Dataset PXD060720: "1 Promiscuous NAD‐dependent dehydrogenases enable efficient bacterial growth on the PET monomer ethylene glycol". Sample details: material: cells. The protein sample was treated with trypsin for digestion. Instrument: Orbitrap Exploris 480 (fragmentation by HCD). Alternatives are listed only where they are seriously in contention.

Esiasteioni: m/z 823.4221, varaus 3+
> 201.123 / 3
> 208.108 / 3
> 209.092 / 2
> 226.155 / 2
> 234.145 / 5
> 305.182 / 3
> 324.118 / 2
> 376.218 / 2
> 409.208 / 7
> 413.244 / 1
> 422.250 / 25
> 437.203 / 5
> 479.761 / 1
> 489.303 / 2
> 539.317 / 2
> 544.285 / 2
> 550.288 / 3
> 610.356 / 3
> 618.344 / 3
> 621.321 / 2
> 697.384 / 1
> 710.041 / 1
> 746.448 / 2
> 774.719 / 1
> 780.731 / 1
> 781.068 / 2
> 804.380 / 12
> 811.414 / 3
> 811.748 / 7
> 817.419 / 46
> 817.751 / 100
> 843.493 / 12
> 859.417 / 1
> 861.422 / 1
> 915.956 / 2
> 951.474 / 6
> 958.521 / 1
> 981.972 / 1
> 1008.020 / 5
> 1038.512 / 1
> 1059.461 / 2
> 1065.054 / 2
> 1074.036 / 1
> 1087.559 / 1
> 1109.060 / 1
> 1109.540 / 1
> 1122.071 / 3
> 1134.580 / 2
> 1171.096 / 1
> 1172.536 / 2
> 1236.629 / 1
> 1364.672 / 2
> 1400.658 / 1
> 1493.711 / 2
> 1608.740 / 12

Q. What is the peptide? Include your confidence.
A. QPDILALRDETEEDPKELAASK
Confidence: almost certain, 99%

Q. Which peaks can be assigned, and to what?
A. b2-H2O (208.11), b2-NH3 (209.09), PK internal (226.16), y2 (234.15), y3 (305.18), b3-NH3 (324.12), y4 (376.22), y8-H2O 2+ (413.24), y8 2+ (422.25), b4-NH3 (437.20), y9 2+ (479.76), y5 (489.30), PKELA internal (539.32), y10 2+ (544.29), b5-NH3 (550.29), PKELAA internal (610.36), y6 (618.34), b6-NH3 (621.32), y19 3+ (710.04), y21 3+ (780.73), y21 3+ isotope (781.07), b14-H2O 2+ (804.38), precursor-H2O 3+ (817.42), precursor-NH3 3+ (817.75), y8 (843.49), y15 2+ (859.42), y16 2+ (915.96), y17 2+ (951.47), y9 (958.52), b17-NH3 2+ (981.97), y18 2+ (1008.02), b18-NH3 2+ (1038.51), b19-NH3 2+ (1074.04), y10 (1087.56), b20-H2O 2+ (1109.06), b20-NH3 2+ (1109.54), y20 2+ (1122.07), b10-NH3 (1134.58), b12-NH3 (1364.67), b13-NH3 (1493.71), b14-NH3 (1608.74)